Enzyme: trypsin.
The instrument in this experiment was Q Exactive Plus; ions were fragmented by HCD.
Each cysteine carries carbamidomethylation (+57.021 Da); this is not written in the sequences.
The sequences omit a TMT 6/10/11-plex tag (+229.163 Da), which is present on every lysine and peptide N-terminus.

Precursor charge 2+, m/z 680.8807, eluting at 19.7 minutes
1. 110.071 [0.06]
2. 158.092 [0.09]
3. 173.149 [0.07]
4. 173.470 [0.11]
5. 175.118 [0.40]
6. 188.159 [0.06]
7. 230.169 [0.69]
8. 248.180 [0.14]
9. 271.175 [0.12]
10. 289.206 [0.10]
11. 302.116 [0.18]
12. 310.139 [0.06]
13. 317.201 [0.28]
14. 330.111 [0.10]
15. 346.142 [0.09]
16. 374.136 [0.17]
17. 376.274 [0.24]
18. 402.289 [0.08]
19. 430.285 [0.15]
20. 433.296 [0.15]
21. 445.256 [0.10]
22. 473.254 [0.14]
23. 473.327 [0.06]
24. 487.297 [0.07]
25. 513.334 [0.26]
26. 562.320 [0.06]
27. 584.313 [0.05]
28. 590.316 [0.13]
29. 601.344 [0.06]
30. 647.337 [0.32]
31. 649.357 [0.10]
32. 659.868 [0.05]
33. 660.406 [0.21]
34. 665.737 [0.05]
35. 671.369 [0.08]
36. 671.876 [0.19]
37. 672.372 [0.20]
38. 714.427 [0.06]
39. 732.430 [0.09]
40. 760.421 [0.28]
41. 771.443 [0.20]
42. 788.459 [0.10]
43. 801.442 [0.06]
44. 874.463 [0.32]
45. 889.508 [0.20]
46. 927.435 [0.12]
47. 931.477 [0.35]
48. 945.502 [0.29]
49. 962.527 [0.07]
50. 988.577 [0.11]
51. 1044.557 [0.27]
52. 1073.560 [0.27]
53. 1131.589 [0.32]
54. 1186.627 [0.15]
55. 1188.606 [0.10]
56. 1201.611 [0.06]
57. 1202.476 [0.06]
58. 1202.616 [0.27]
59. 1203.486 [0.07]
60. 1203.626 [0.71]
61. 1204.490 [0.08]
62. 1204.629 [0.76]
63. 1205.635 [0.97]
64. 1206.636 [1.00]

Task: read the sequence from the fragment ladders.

Precursor record: m/z 680.8807 | charge 2+ | neutral mass 1359.747 Da.

y series, read from the C-terminus, starting from water plus a proton (19.018):
y1 175.118: +156.100 = R
y(n) 487.297: +312.179 = an unresolved gap
y(n) 601.344: +114.047 = N
y(n) 714.427: +113.083 = L/I
y(n) 771.443: +57.016 = G
y(n) 931.477: +160.034 = C(+57.02)
y(n) 1044.557: +113.080 = L/I
Step from the final y ion to the whole peptide (MH+): 316.20 = S with the terminal +229.16

b-ion ladder, read starting at the N-terminus, from a single proton (1.007):
b1 317.201: +316.194 = S with the terminal +229.16
b2 430.285: +113.084 = L/I
b3 590.316: +160.031 = C(+57.02)
b4 647.337: +57.021 = G
b5 760.421: +113.084 = L/I
b6 874.463: +114.042 = N
b7 945.502: +71.039 = A
b8 1073.560: +128.058 = Q
MH+ less water exceeds the last b ion by 269.18, corresponding to a gap that may be L/I + R (this step gives no order)

b 1073.560 plus y 175.118 differs from the neutral mass plus two protons by 113.08 = L/I

Peptide matched to the spectrum: SLCGLNAQLR, computed mass 1359.750 Da. The ladders do not distinguish L from I.

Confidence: firm
Ions assigned: 158.092 [y(1)-NH3], 175.118 [y(1)], 230.169 [tag ion], 271.175 [y(2)-NH3], 289.206 [a(1)], 317.201 [b(1)], 402.289 [a(2)], 430.285 [b(2)], 487.297 [y(4)], 562.320 [a(3)], 584.313 [y(5)-NH3], 590.316 [b(3)], 601.344 [y(5)], 647.337 [b(4)], 671.876 [precursor-H2O++], 672.372 [precursor-NH3++], 714.427 [y(6)], 732.430 [a(5)], 760.421 [b(5)], 771.443 [y(7)], 874.463 [b(6)], 931.477 [y(8)], 945.502 [b(7)], 1044.557 [y(9)], 1073.560 [b(8)]